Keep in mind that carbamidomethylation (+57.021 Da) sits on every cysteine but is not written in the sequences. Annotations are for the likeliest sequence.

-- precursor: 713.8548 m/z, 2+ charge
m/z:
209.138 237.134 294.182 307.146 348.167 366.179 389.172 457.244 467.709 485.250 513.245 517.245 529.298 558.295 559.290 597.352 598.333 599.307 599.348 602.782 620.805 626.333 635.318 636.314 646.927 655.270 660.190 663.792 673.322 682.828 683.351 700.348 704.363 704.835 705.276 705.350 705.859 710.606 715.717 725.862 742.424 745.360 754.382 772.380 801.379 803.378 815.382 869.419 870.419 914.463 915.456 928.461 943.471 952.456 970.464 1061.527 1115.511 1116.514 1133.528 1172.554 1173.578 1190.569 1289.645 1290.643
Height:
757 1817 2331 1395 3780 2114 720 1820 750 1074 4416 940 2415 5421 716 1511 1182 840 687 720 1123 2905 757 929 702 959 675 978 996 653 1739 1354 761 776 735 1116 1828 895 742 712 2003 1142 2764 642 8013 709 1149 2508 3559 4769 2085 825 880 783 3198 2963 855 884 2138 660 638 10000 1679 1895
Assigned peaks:
* 209.138 = a2
* 237.134 = b2
* 294.182 = y2
* 348.167 = b3-H2O
* 366.179 = b3
* 457.244 = y3
* 485.250 = a4
* 513.245 = b4
* 558.295 = y4
* 598.333 = a5
* 626.333 = b5
* 636.314 = y11-H2O²⁺
* 673.322 = y5
* 683.351 = b6
* 705.350 = precursor-NH3²⁺
* 754.382 = b7
* 801.379 = y7
* 869.419 = b8
* 914.463 = y8
* 952.456 = b9-H2O
* 970.464 = b9
* 1061.527 = y9
* 1115.511 = b10-H2O
* 1116.514 = b10-H2O isotope
* 1133.528 = b10
* 1172.554 = y10-H2O
* 1190.569 = y10
* 1289.645 = y11
* 1290.643 = y11 isotope
Best hit: HVEFIGADTYFK [0.99]
Molecular formula: C68H95N15O19
Monoisotopic mass: 1425.6929 Da
Matched intensity: 67%
Bonds covered: 10 of 11
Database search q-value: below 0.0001
From protein: Sulfite oxidase (BJG266_LOCUS36674, A0A816BIY6)
Order not shown by the fragments: F11-K12

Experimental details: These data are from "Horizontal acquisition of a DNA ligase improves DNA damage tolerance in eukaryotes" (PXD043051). In terms of species, the sample is from Adineta vaga. Sample details: material: whole animal soluble protein extract. The peptides result from digestion with trypsin. The peptides were measured on timsTOF Pro.